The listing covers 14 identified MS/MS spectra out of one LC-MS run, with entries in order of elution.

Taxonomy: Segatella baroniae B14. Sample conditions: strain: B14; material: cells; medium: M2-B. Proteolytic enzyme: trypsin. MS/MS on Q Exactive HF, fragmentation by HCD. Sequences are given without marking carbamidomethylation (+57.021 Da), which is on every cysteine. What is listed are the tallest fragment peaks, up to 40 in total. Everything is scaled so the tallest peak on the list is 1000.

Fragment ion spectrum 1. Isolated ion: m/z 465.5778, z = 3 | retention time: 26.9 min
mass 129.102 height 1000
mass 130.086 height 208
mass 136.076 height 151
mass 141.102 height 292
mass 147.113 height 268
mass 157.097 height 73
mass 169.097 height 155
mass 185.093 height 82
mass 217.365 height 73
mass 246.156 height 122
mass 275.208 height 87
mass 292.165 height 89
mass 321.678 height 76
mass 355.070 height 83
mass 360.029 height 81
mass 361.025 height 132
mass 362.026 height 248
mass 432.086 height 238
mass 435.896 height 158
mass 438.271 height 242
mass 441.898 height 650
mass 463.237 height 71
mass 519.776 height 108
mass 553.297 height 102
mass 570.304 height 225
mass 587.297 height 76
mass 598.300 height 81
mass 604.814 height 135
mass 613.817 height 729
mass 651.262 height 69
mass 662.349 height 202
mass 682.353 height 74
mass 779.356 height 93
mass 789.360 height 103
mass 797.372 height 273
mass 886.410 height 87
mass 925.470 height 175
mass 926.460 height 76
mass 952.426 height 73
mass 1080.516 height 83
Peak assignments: 147.113 y1, 275.208 y2, 438.271 y3, 553.297 y4, 682.353 y5, 797.372 y6, 925.470 y7, 463.237 y7^2+, 519.776 y8^2+, 570.304 y9^2+, 613.817 y10^2+, 662.349 y11^2+, 441.898 y11^3+, 169.097 b2, 129.102 y1-H2O, 130.086 y1-NH3, 779.356 y6-H2O, 604.814 y10-H2O^2+, 141.102 a2, 157.097 internal PS-CO, 185.093 internal PS, 292.165 internal YK, 136.076 Y immonium
Suggested sequence: APSTLKDEDYKK
Conf.: 99%
Explained intensity: 75%
Bonds covered: 11 of 11
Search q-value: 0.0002

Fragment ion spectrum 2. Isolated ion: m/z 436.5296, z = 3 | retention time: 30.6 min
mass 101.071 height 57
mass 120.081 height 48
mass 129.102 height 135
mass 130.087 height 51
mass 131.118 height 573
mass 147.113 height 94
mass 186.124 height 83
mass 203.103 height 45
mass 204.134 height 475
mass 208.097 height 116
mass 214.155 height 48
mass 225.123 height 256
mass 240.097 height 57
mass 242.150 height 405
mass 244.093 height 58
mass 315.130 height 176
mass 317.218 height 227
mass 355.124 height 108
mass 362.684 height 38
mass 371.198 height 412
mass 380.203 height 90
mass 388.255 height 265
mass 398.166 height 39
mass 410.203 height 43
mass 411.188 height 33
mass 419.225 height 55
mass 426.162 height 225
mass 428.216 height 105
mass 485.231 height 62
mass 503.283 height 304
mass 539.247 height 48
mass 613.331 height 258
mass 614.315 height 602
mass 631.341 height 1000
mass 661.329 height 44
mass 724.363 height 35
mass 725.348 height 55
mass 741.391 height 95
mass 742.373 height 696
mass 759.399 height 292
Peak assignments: 147.113 y1, 661.329 y5, 539.247 y9^2+, 129.102 y1-H2O, 130.087 y1-NH3, 203.103 a2, 120.081 F immonium
Suggested sequence: TEEDATFETHK
Conf.: 90%
Explained intensity: 6%
Bonds covered: 3 of 10
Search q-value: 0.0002
Probably mixed in: LQQDALGK, 2+, precursor 436.75. Ions: 204.134 y2, 242.150 b2, 317.218 y3, 388.255 y4, 503.283 y5, 631.341 y6, 759.399 y7

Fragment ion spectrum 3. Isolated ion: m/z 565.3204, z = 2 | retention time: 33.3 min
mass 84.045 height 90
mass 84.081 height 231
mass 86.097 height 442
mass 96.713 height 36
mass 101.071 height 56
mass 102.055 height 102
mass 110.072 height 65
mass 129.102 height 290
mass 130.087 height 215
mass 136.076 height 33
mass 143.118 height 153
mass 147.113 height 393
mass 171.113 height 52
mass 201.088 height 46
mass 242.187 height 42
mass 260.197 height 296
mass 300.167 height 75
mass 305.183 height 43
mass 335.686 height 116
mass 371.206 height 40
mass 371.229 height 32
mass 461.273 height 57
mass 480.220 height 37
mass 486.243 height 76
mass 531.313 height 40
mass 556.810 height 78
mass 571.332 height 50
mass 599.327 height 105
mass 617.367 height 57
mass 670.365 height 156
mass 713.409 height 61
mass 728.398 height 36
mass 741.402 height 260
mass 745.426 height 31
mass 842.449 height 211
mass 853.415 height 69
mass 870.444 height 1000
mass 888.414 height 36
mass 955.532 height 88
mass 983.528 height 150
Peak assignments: 147.113 y1, 260.197 y2, 531.313 y5, 486.243 b4, 599.327 b5, 300.167 b5^2+, 670.365 b6, 335.686 b6^2+, 741.402 b7, 371.206 b7^2+, 870.444 b8, 983.528 b9, 129.102 y1-H2O, 130.087 y1-NH3, 242.187 y2-H2O, 371.229 y3-H2O, 853.415 b8-NH3, 571.332 a5, 713.409 a7, 842.449 a8, 955.532 a9, 556.810 precursor-NH3^2+, 201.088 internal AE, 84.045 E-H2O immonium, 84.081 K-NH3 immonium, 86.097 L/I immonium, 101.071 Q immonium, 102.055 E immonium
Suggested sequence: RSNQIAAEIK
Conf.: 99%
Explained intensity: 88%
Bonds covered: 6 of 9
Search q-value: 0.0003

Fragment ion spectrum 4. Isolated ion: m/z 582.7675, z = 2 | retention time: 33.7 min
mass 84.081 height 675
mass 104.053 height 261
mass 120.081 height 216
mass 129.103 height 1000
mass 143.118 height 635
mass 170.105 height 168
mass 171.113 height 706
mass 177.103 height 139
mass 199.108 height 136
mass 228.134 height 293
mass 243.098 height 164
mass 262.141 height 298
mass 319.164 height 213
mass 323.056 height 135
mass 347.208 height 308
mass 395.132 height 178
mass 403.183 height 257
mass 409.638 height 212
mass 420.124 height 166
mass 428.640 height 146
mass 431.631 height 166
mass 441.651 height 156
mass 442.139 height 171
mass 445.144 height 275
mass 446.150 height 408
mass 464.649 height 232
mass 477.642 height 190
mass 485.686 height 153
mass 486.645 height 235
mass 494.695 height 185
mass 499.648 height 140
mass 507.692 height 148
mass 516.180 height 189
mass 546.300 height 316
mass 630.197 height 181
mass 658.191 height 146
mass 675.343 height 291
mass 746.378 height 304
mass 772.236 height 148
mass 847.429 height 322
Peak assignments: 546.300 y5, 675.343 y6, 746.378 y7, 847.429 y8, 104.053 M immonium
Suggested sequence: DAMTAEGTVNR
Conf.: 90%
Explained intensity: 14%
Bonds covered: 4 of 10
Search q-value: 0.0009

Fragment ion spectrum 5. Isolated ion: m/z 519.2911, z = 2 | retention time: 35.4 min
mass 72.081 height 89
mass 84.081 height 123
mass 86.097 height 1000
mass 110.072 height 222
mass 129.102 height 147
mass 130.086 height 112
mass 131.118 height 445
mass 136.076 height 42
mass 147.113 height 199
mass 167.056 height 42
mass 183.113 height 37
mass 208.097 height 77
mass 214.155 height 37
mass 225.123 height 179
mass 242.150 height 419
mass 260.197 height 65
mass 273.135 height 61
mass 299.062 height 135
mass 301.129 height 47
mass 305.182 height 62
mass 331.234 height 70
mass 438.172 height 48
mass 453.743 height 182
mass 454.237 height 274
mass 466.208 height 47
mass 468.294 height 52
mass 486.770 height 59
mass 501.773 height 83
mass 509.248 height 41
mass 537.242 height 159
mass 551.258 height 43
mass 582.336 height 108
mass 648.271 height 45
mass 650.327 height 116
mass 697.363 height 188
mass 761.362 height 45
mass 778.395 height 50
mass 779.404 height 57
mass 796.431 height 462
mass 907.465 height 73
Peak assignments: 147.113 y1, 260.197 y2, 331.234 y3, 468.294 y4, 582.336 y5, 697.363 y6, 796.431 y7, 242.150 b2, 129.102 y1-H2O, 130.086 y1-NH3, 779.404 y7-NH3, 907.465 y8-NH3, 453.743 y8-H2O^2+, 454.237 y8-NH3^2+, 225.123 b2-NH3, 761.362 b7-NH3, 214.155 a2, 438.172 internal DNHA, 466.208 internal VDNH, 72.081 V immonium, 84.081 K-NH3 immonium, 86.097 L/I immonium, 110.072 H immonium
Suggested sequence: LQVDNHALK
Conf.: 99%
Explained intensity: 73%
Bonds covered: 7 of 8
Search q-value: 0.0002

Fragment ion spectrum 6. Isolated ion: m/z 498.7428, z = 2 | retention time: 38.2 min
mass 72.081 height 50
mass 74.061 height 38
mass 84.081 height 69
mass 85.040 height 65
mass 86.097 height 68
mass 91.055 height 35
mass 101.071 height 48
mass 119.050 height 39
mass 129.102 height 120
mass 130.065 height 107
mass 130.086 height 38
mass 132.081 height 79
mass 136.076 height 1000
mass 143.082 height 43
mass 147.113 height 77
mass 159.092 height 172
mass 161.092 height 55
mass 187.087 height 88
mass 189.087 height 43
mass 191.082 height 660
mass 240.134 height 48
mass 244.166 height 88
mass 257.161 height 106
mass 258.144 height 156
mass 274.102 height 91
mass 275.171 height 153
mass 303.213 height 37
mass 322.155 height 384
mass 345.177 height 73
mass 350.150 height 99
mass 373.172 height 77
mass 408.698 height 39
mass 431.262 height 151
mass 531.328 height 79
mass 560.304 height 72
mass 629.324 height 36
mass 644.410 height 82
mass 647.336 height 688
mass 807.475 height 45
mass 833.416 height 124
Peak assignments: 147.113 y1, 275.171 y2, 431.262 y4, 560.304 y5, 647.336 y6, 833.416 y7, 350.150 b2, 129.102 y1-H2O, 130.086 y1-NH3, 257.161 y2-H2O, 258.144 y2-NH3, 629.324 y6-H2O, 408.698 y7-NH3^2+, 322.155 a2, 274.102 internal SEG, 373.172 internal SEGV, 72.081 V immonium, 84.081 K-NH3 immonium, 101.071 Q immonium, 136.076 Y immonium, 159.092 W immonium
Suggested sequence: YWSEGVQK
Conf.: 99%
Explained intensity: 68%
Bonds covered: 6 of 7
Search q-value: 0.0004

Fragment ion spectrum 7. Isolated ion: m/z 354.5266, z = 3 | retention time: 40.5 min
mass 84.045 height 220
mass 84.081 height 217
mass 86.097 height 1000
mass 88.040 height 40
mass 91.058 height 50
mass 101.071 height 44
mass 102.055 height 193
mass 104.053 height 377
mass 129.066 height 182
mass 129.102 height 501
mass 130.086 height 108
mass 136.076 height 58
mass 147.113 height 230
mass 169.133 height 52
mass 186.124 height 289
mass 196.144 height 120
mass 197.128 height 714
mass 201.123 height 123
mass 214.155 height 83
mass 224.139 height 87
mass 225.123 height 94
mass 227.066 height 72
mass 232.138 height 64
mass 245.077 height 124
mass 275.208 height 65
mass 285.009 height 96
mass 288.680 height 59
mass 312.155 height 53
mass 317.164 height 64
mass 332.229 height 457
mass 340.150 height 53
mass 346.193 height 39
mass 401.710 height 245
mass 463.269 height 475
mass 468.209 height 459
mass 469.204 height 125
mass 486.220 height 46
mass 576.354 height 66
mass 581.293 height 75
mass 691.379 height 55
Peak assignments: 147.113 y1, 275.208 y2, 332.229 y3, 463.269 y4, 232.138 y4^2+, 576.354 y5, 288.680 y5^2+, 691.379 y6, 346.193 y6^2+, 486.220 b4, 129.102 y1-H2O, 130.086 y1-NH3, 401.710 y7-H2O^2+, 224.139 b2-H2O, 225.123 b2-NH3, 468.209 b4-H2O, 581.293 b5-H2O, 101.071 a1, 214.155 a2, 186.124 internal GK, 227.066 internal ED-H2O, 245.077 internal ED, 317.164 internal MGK, 84.045 E-H2O immonium, 84.081 K-NH3 immonium, 86.097 L/I immonium, 88.040 D immonium, 102.055 E immonium, 104.053 M immonium
Suggested sequence: QIEDIMGKK
Conf.: 99%
Explained intensity: 78%
Bonds covered: 6 of 8
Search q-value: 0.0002

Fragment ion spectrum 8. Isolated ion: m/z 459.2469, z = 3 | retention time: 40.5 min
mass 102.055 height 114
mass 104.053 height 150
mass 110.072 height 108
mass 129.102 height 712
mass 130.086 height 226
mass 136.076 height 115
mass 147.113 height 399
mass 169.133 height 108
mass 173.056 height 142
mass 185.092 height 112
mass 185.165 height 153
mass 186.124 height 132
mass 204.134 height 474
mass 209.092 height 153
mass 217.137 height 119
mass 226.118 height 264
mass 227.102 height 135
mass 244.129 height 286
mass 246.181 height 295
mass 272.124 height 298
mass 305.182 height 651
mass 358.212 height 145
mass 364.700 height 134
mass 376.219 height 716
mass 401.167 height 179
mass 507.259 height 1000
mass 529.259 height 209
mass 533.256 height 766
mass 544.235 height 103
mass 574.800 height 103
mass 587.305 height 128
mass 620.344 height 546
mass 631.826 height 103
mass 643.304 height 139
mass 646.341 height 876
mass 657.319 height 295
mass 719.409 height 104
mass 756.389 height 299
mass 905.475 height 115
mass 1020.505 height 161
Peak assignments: 147.113 y1, 204.134 y2, 305.182 y3, 376.219 y4, 507.259 y5, 620.344 y6, 719.409 y7, 905.475 y9, 1020.505 y10, 574.800 y11^2+, 631.826 y12^2+, 657.319 b6, 756.389 b7, 129.102 y1-H2O, 130.086 y1-NH3, 186.124 y2-H2O, 358.212 y4-H2O, 173.056 internal DG, 244.129 internal KD, 401.167 internal DGEV, 102.055 E immonium, 104.053 M immonium
Suggested sequence: INKDGEVLMATGK
Conf.: 99%
Explained intensity: 63%
Bonds covered: 11 of 12
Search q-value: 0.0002

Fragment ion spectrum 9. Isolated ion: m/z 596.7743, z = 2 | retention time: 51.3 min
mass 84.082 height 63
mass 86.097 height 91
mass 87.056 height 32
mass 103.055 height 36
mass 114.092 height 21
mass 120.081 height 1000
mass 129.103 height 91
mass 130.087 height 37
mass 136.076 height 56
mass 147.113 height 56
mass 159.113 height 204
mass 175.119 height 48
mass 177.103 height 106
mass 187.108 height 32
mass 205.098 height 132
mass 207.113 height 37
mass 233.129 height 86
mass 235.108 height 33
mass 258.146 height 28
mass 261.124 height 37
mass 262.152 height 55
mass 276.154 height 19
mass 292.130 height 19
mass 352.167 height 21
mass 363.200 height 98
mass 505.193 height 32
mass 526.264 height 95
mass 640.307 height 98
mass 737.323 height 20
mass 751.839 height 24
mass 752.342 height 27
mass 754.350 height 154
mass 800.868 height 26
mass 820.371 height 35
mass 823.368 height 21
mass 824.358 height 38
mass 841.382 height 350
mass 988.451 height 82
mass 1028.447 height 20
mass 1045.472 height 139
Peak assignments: 175.119 y1, 262.152 y2, 363.200 y3, 526.264 y4, 640.307 y5, 754.350 y6, 841.382 y7, 988.451 y8, 1045.472 y9, 205.098 b2, 352.167 b3, 737.323 y6-NH3, 823.368 y7-H2O, 824.358 y7-NH3, 1028.447 y9-NH3, 177.103 a2, 207.113 internal FS-CO, 235.108 internal FS, 292.130 internal GFS, 87.056 N immonium, 120.081 F immonium, 136.076 Y immonium
Suggested sequence: FGFSNNYTSR
Conf.: 99%
Explained intensity: 74%
Bonds covered: 9 of 9
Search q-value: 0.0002

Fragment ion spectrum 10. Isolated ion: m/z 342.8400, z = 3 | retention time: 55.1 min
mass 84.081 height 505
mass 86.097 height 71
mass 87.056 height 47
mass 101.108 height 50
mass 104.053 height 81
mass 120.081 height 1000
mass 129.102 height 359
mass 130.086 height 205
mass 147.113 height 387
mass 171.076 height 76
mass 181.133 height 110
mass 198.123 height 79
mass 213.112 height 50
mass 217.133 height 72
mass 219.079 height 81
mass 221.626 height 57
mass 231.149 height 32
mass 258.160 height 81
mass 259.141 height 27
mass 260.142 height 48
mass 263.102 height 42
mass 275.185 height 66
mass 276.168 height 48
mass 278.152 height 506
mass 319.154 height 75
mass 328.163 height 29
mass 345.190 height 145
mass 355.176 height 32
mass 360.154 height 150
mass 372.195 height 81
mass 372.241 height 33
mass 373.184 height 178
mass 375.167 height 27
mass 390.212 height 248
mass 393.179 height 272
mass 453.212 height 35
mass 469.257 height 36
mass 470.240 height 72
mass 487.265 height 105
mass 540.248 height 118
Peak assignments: 147.113 y1, 278.152 y2, 393.179 y3, 540.248 y4, 319.154 y5^2+, 276.168 b2, 390.212 b3, 487.265 b4, 129.102 y1-H2O, 130.086 y1-NH3, 260.142 y2-H2O, 375.167 y3-H2O, 258.160 b2-H2O, 259.141 b2-NH3, 373.184 b3-NH3, 469.257 b4-H2O, 470.240 b4-NH3, 101.108 a1, 263.102 internal FD, 360.154 internal PFD, 84.081 K-NH3 immonium, 87.056 N immonium, 104.053 M immonium, 120.081 F immonium
Suggested sequence: KFNPFDMK
Conf.: 99%
Explained intensity: 82%
Bonds covered: 6 of 7
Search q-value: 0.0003

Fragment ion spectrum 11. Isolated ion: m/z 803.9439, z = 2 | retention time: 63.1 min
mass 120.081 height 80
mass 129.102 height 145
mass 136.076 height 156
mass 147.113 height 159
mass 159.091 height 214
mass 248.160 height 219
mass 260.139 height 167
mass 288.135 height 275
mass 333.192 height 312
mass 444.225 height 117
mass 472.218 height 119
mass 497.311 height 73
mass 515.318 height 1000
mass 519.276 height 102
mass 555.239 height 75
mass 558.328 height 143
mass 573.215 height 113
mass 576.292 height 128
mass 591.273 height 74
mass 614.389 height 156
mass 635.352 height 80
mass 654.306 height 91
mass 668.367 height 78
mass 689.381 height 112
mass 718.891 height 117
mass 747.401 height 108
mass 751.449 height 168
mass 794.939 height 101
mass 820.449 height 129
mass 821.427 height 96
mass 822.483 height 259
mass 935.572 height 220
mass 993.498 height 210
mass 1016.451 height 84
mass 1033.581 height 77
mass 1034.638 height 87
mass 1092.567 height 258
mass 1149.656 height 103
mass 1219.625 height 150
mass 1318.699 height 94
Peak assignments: 147.113 y1, 248.160 y2, 515.318 y5, 614.389 y6, 751.449 y7, 822.483 y8, 935.572 y9, 1034.638 y10, 1149.656 y11, 668.367 y13^2+, 718.891 y14^2+, 747.401 y15^2+, 993.498 b10, 1092.567 b11, 129.102 y1-H2O, 497.311 y5-H2O, 1318.699 y13-NH3, 555.239 b6-H2O, 654.306 b7-H2O, 794.939 precursor-H2O^2+
Suggested sequence: LGTGEDVLAHVPGITK
Conf.: 99%
Explained intensity: 58%
Bonds covered: 12 of 15
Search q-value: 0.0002

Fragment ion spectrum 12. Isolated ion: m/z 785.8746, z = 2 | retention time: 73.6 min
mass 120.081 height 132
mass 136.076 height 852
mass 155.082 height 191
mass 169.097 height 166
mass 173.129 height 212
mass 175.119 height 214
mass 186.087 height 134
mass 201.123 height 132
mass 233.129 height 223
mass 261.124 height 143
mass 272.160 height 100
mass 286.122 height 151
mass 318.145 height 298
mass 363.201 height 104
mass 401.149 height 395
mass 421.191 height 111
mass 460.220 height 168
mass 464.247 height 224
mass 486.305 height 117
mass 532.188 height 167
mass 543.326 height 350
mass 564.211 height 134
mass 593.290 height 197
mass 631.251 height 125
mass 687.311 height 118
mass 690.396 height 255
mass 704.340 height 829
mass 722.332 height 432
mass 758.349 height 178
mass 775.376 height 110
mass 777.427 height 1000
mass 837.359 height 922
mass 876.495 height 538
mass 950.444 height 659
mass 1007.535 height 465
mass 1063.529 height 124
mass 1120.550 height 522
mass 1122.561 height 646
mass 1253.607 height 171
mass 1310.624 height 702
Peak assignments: 175.119 y1, 486.305 y4, 543.326 y5, 690.396 y6, 777.427 y7, 876.495 y8, 1007.535 y9, 1122.561 y10, 1253.607 y11, 1310.624 y12, 704.340 y13^2+, 261.124 b2, 318.145 b3, 564.211 b5, 233.129 a2, 155.082 internal PG, 286.122 internal PGM, 401.149 internal PGMD, 532.188 internal PGMDM, 120.081 F immonium, 136.076 Y immonium
Suggested sequence: YPGMDMVSFGPTLR
Conf.: 99%
Explained intensity: 63%
Bonds covered: 11 of 13
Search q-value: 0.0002
Probably mixed in: ANSGINFAPAYQGLIDEETSTR, 3+, precursor 785.38. Ions: 186.087 b2, 363.201 y3, 464.247 y4, 593.290 y5, 722.332 y6, 775.376 b8, 837.359 y7, 950.444 y8, 1063.529 y9, 1120.550 y10

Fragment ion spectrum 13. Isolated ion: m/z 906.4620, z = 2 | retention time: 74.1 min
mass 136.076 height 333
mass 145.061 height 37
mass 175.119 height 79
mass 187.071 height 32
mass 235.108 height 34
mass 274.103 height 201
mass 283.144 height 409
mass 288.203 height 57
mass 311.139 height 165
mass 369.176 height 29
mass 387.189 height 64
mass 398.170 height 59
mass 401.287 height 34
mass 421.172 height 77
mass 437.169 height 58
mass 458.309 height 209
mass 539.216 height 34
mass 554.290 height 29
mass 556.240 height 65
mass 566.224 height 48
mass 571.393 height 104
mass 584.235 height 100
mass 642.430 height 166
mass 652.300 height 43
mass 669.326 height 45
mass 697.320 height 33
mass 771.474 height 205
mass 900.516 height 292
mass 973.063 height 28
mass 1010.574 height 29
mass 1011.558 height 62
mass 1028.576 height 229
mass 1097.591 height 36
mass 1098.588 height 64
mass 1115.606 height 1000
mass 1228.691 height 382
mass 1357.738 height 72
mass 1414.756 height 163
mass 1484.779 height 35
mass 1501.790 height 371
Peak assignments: 175.119 y1, 288.203 y2, 401.287 y3, 458.309 y4, 571.393 y5, 642.430 y6, 771.474 y7, 900.516 y8, 1028.576 y9, 1115.606 y10, 1228.691 y11, 1357.738 y12, 1414.756 y13, 1501.790 y14, 311.139 b2, 398.170 b3, 584.235 b5, 697.320 b6, 1097.591 y10-H2O, 1098.588 y10-NH3, 566.224 b5-H2O, 283.144 a2, 556.240 a5, 669.326 a6, 145.061 internal SG, 187.071 internal GE, 235.108 internal FS, 274.103 internal SGE, 387.189 internal SGEI, 421.172 internal FSGE, 136.076 Y immonium
Suggested sequence: YFSGEISQEEALGLLR
Conf.: 99%
Explained intensity: 94%
Bonds covered: 14 of 15
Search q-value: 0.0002

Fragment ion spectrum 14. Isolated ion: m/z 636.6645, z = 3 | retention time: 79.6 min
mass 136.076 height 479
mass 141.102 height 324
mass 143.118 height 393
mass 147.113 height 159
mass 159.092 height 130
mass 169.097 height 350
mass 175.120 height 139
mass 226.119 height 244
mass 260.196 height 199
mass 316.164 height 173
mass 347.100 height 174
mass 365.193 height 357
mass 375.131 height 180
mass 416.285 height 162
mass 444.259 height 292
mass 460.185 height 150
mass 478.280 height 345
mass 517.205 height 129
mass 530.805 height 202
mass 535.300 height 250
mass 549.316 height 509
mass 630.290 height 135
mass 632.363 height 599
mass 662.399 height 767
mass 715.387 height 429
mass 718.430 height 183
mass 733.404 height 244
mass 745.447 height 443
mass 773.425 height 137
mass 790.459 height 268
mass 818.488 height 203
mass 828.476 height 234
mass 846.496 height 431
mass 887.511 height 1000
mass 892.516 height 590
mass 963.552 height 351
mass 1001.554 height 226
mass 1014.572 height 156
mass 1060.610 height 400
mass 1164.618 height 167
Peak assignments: 175.120 y1, 549.316 y4, 662.399 y5, 790.459 y6, 887.511 y7, 444.259 y7^2+, 1001.554 y8, 1164.618 y9, 517.205 b5, 630.290 b6, 773.425 y6-NH3, 143.118 a2, 347.100 internal DCA, 460.185 internal IDCA, 136.076 Y immonium
Suggested sequence: GIDCALLYNPQLFQVR selected as M+1
Conf.: 90%
Explained intensity: 40%
Bonds covered: 9 of 15